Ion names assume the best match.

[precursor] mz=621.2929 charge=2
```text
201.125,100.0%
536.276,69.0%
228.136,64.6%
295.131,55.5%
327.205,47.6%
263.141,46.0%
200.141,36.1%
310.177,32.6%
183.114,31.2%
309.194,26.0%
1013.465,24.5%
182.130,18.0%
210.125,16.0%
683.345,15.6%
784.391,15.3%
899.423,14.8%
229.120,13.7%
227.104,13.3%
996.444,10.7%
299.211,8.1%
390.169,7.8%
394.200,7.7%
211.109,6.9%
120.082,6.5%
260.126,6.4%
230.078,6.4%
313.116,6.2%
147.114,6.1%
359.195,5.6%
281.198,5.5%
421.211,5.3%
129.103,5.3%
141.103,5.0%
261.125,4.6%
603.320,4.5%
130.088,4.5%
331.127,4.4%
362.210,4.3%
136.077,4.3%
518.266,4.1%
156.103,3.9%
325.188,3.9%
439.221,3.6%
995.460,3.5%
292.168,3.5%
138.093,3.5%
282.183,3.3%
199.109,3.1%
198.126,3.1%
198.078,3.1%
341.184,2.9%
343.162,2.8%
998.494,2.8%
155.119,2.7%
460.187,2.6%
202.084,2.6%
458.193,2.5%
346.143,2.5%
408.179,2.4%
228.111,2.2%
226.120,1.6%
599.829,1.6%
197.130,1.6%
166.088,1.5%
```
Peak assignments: 147.114 y1, 310.177 y2, 439.221 y3, 536.276 y4, 683.345 y5, 784.391 y6, 899.423 y7, 1013.465 y8, 229.120 b2, 343.162 b3, 458.193 b4, 129.103 y1-H2O, 130.088 y1-NH3, 292.168 y2-H2O, 421.211 y3-H2O, 518.266 y4-H2O, 995.460 y8-H2O, 996.444 y8-NH3, 211.109 b2-H2O, 201.125 a2, 199.109 int PE-CO, 200.141 int LN-CO, 202.084 int ND-CO, 227.104 int PE, 228.136 int LN, 230.078 int ND, 313.116 int NDT-H2O, 331.127 int NDT, 390.169 int PEY, 120.082 imm(F), 136.077 imm(Y)
Peptide call: DLNDTFPEYK
Conf.: firm, 99%
Molecular formula: C56H80N12O20
Calculated monoisotopic mass: 1240.5612 Da
Explained intensity: 60%
Cleavages seen: 8 of 9
Protein: Guanine deaminase (GDA, Q9Y2T3)
Protein positions: 172-181
Taxon: Homo sapiens
Precursor neutral mass: 1240.571 Da

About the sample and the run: Sample species: Homo sapiens. Peptides were fragmented with HCD.